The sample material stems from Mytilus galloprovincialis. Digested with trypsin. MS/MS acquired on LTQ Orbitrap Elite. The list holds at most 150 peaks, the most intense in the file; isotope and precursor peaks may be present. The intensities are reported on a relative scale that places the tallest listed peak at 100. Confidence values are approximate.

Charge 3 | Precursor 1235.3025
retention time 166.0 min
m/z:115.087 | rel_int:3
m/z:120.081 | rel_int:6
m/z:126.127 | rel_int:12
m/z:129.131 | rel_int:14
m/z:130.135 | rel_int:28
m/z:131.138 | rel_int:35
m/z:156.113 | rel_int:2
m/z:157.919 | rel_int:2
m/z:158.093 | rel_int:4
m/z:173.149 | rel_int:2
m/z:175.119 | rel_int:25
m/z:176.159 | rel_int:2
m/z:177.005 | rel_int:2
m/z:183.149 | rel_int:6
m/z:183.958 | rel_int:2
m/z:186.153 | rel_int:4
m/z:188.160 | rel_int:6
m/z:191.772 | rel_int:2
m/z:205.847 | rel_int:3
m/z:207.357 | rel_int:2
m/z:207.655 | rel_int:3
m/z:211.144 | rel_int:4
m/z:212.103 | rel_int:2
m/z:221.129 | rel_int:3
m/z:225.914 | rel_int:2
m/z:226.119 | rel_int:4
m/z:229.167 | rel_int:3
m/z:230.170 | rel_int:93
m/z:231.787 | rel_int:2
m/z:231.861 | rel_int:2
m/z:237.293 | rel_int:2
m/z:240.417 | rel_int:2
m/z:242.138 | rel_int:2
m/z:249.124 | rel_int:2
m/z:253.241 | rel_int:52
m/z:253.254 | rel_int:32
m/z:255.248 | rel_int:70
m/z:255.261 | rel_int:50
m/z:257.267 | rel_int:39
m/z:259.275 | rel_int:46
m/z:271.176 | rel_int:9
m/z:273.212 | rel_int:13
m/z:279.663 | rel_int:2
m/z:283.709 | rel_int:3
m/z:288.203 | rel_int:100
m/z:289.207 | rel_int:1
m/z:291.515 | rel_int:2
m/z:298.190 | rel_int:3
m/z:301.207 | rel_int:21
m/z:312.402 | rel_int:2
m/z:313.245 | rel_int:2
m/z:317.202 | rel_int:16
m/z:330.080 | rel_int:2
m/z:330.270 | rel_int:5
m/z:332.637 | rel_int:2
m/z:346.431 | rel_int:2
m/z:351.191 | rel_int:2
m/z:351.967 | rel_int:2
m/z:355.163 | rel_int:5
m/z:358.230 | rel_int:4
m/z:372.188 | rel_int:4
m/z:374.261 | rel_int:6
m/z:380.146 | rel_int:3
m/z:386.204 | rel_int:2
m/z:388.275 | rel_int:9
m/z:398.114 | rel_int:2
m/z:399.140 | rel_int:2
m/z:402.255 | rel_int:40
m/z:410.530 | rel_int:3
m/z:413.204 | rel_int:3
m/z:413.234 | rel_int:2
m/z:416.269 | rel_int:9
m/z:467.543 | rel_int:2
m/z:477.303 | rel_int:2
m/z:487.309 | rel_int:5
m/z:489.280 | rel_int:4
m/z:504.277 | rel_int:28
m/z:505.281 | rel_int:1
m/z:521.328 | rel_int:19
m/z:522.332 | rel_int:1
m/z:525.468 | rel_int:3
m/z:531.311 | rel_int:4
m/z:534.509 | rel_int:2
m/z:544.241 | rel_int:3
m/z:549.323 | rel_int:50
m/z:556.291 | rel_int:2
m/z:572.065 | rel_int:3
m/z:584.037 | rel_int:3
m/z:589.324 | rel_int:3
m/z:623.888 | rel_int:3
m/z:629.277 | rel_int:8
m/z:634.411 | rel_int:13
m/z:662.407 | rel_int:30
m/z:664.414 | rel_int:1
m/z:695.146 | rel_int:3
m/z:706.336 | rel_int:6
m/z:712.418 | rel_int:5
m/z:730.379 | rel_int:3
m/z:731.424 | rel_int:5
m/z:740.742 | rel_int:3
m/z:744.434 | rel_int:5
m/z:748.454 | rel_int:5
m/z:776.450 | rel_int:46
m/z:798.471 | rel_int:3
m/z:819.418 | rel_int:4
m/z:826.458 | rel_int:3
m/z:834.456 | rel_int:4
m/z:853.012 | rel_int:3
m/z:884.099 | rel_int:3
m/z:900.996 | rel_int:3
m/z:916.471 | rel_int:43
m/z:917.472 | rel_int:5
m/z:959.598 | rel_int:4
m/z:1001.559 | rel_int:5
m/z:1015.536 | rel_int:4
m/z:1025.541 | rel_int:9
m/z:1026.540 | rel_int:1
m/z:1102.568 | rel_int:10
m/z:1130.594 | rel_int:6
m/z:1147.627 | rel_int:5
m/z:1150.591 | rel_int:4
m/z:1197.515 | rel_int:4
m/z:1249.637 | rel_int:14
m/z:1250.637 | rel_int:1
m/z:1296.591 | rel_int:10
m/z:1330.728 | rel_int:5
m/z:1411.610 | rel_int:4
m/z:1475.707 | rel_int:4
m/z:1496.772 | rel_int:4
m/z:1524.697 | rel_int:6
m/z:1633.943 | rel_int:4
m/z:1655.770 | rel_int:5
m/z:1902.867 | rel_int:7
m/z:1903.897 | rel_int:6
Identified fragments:
ion	m/z
y1	175.119
y2	288.203
y4	504.277
y6	706.336
y7	819.418
y8	916.471
y9	1015.536
y10	1102.568
y11	1249.637
y16	1903.897
b1	301.207
b2	402.255
b3	549.323
b4	662.407
b5	776.450
b7	1001.559
b8	1130.594
b9^2+	744.434
b12^2+	900.996
y1-17	158.093
y2-17	271.176
y3-17	386.204
y13-17	1475.707
b3-18	531.311
a1	273.212
a2	374.261
a3	521.328
a4	634.411
a5	748.454
internal-PL-28	183.149
internal-PL	211.144
internal-NP	212.103
internal-TF-28	221.129
internal-PQ	226.119
internal-TF	249.124
internal-PQE	355.163
internal-PLSD	413.204
internal-EK[TMT6plex]	487.309
internal-PLSDTD	629.277
internal-PQEK[TMT6plex]	712.418
Imm-F	120.081
tag ion	230.170
reporter	126.127
reporter	129.131
reporter	130.135
reporter	131.138
y2 iso1	289.207
y4 iso1	505.281
a3 iso1	522.332
y8 iso1	917.472
y11 iso1	1250.637
Putative IDs:
  [TMT6plex]-ATFINPQEK[TMT6plex]PTDTFYNEFSVPLSDTDIR, probability 99%
Modified residues: a TMT 6/10/11-plex tag on the N-terminus and a TMT 6/10/11-plex tag on K9
Formula: C162[13C]8H257N37[15N]2O53
Mass error: +0.9 ppm
Bonds covered: 18 of 27
Protein match: Uncharacterized protein (MGAL_10B062702, A0A8B6HUD4)
Residues: 123-150